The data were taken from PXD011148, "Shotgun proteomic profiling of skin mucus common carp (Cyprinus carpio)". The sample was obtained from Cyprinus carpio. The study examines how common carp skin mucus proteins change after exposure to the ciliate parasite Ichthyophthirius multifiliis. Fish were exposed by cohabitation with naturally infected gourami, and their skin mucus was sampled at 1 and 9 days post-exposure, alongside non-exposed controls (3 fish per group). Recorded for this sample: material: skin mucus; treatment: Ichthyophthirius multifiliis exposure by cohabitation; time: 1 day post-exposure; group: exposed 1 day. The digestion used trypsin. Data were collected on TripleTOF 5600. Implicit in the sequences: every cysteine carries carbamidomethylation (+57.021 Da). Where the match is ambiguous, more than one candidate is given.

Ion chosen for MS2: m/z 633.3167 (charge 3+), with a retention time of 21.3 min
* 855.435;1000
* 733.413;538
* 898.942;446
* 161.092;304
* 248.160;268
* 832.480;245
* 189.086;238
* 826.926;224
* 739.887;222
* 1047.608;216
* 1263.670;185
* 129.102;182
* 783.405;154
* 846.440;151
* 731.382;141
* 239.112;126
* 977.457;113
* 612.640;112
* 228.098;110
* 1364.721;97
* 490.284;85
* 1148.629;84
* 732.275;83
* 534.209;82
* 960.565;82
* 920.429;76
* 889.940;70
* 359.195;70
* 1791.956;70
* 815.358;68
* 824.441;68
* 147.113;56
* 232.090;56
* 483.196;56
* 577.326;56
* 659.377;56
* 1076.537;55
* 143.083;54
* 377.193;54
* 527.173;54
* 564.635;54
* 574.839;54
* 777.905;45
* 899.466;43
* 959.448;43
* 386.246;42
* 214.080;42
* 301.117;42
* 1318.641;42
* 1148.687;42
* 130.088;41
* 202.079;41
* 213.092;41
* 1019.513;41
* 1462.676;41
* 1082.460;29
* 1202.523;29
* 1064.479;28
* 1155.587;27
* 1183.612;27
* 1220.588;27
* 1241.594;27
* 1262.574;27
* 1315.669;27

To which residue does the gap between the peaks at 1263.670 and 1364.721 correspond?
The match is threonine (T): gap 101.051, residue mass 101.048.

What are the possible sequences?
TSGSSNTDTSKVVGSLETK
Probability: 99%

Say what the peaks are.
y1-H2O 129.102, y1-NH3 130.088, y1 147.113, a2 161.092, b2 189.086, b3-H2O 228.098, y2 248.160, y3-H2O 359.195, y4 490.284, b6 534.209, y11++ 574.839, y5 577.326, y14-NH3++ 731.382, b8-H2O 732.275, y7 733.413, y14++ 739.887, y15++ 783.405, y16++ 826.926, y8 832.480, y17-H2O++ 846.440, y17++ 855.435, y18-H2O++ 889.940, y18++ 898.942, y9 960.565, y10 1047.608, y12 1263.670, y13 1364.721

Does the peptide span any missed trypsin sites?
1, on the C-terminal side of K11.